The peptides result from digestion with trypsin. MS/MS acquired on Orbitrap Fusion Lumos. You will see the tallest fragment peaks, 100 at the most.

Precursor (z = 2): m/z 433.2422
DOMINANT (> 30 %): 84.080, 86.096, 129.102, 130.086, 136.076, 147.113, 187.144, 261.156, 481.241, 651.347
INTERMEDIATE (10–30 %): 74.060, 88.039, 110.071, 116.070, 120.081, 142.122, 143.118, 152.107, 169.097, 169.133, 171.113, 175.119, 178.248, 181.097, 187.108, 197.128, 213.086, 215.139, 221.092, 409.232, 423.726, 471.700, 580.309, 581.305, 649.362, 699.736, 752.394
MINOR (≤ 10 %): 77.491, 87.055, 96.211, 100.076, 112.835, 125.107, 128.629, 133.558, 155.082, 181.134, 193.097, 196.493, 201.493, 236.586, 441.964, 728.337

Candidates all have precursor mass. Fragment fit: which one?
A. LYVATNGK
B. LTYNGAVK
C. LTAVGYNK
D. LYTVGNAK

Candidate C: LTAVGYNK.

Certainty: 99%
Explained peaks:
y1 +K	147.113
y2 +N	261.156
y4 +GY	481.241
y5 +V	580.309
y6 +A	651.347
y7 +T	752.394
b2 +LT	215.139
y1-H2O	129.102
y1-NH3	130.086
b2-H2O	197.128
a2	187.144
int(AV-CO)	143.118
int(AV)	171.113
int(GY-CO)	193.097
int(GY)	221.092
T immonium	74.060
K-NH3 immonium	84.080
L/I immonium	86.096
N immonium	87.055
Y immonium	136.076